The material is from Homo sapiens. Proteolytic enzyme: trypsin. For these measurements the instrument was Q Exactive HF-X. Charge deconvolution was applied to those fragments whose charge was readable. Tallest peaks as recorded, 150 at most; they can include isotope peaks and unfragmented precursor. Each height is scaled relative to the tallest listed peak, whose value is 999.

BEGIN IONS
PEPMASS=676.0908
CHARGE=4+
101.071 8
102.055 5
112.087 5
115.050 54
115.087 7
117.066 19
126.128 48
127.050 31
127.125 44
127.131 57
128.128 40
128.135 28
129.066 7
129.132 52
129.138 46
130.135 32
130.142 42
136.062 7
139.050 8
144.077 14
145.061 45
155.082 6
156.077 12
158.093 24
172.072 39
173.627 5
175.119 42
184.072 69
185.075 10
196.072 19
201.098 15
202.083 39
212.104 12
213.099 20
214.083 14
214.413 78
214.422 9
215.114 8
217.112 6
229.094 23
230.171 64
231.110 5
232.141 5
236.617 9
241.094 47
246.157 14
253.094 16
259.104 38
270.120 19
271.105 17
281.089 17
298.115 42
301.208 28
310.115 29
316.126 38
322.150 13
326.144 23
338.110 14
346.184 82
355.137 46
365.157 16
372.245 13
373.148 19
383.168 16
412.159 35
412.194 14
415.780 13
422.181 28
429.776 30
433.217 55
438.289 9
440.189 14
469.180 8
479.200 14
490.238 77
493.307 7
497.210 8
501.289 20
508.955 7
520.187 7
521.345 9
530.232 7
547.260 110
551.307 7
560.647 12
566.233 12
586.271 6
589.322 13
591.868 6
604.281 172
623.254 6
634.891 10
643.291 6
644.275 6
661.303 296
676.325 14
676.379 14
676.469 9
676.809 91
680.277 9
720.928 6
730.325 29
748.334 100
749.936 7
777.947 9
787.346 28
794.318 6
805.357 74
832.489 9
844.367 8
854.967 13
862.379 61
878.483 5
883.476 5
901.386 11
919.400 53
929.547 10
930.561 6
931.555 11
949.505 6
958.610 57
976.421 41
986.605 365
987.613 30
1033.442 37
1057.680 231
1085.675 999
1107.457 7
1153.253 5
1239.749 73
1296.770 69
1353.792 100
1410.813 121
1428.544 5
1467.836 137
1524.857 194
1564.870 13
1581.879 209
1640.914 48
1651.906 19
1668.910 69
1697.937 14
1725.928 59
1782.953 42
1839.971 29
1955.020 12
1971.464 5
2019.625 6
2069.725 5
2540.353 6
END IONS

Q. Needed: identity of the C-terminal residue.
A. Arginine, i.e. R.

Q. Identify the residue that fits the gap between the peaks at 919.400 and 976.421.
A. The distance between the peaks is 57.021, which fits the residue mass of glycine (G), 57.021.

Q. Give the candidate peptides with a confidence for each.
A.
#1 [TMT6plex]-AAEK[TMT6plex]QVPGGGGGGGSGGGGGSGGGGSGGGR - 99%

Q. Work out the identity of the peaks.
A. 175.119 y1, 232.141 y2, 346.184 y4, 433.217 y5, 217.112 y5^2, 490.238 y6, 547.260 y7, 604.281 y8, 661.303 y9, 748.334 y10, 805.357 y11, 862.379 y12, 919.400 y13, 976.421 y14, 1033.442 y15, 301.208 b1, 372.245 b2, 501.289 b3, 429.776 b4^2, 986.605 b5, 1085.675 b6, 591.868 b7^2, 1239.749 b8, 1296.770 b9, 1353.792 b10, 1410.813 b11, 1467.836 b12, 1524.857 b13, 1581.879 b14, 1668.910 b15, 1725.928 b16, 1782.953 b17, 1839.971 b18, 158.093 y1-NH3, 215.114 y2-NH3, 236.617 y6-H2O^2, 530.232 y7-NH3, 586.271 y8-H2O, 643.291 y9-H2O, 644.275 y9-NH3, 322.150 y9-H2O^2, 730.325 y10-H2O, 787.346 y11-H2O, 844.367 y12-H2O, 901.386 y13-H2O, 883.476 b17-NH3^2, 958.610 a5, 1057.680 a6, 1640.914 a15, 1697.937 a16, 115.050 internal GG, 117.066 internal GS-CO, 127.050 internal GS-H2O, 145.061 internal GS, 155.082 internal PG, 172.072 internal GGG, 184.072 internal GGS-H2O, 202.083 internal GGS, 212.104 internal PGG, 229.094 internal GGGG, 259.104 internal GGGS, 326.144 internal PGGGG, 383.168 internal PGGGGG, 101.071 immonium Q, 102.055 immonium E, 112.087 immonium R-NH3, 230.171 whole tag, 126.128 reporter, 127.125 reporter, 127.131 reporter, 128.128 reporter, 128.135 reporter, 129.132 reporter, 129.138 reporter, 130.135 reporter, 130.142 reporter, 185.075 internal GGS-H2O isotope, 987.613 b5 isotope